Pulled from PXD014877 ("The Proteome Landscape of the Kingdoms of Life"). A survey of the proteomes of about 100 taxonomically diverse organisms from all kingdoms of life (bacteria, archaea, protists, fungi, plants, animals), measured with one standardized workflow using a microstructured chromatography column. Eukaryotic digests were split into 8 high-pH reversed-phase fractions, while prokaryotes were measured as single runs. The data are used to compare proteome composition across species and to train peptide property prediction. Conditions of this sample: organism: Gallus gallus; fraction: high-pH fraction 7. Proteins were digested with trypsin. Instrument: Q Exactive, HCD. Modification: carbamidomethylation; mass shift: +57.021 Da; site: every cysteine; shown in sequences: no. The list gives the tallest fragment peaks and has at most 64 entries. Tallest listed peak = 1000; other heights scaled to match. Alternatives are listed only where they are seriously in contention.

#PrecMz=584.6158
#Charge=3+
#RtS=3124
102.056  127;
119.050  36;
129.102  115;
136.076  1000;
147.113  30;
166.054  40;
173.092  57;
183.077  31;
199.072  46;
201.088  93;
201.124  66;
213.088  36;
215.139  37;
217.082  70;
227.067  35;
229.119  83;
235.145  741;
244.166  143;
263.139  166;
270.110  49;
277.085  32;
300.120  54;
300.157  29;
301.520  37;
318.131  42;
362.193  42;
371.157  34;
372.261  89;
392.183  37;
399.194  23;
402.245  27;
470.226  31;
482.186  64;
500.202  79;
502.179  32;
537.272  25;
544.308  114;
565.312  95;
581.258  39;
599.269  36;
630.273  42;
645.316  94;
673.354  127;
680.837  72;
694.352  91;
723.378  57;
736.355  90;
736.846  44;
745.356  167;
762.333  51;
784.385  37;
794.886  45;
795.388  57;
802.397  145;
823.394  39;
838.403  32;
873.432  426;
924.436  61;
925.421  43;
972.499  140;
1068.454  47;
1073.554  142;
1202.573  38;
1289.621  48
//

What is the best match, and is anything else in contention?
YVEASETVAEEGDKPK, 99%

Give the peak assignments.
immonium E (102.056), y_1-H2O (129.102), immonium Y (136.076), y_1 (147.113), int(EA-CO) (173.092), int(EA-H2O) (183.077), int(SE-H2O) (199.072), int(EA) (201.088), int(TV) (201.124), int(SE) (217.082), int(VE) (229.119), a_2 (235.145), y_2 (244.166), b_2 (263.139), int(SET-H2O) (300.120), int(VEA) (300.157), int(SET) (318.131), y_3 (372.261), b_3 (392.183), y_10++ (537.272), y_5 (544.308), y_12++ (645.316), y_6 (673.354), y_13++ (680.837), y_14-H2O++ (736.355), y_14-NH3++ (736.846), y_14++ (745.356), b_7-H2O (762.333), y_7-H2O (784.385), y_15++ (794.886), y_15++ 13C (795.388), y_7 (802.397), y_8 (873.432), y_9 (972.499), y_10 (1073.554), y_12 (1289.621)

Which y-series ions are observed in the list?
y1, y2, y3, y5, y6, y7, y8, y9, y10, y12, y13, y14 and y15.

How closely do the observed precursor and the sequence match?
The m/z calculates to 584.6160, so the error is -0.3 ppm.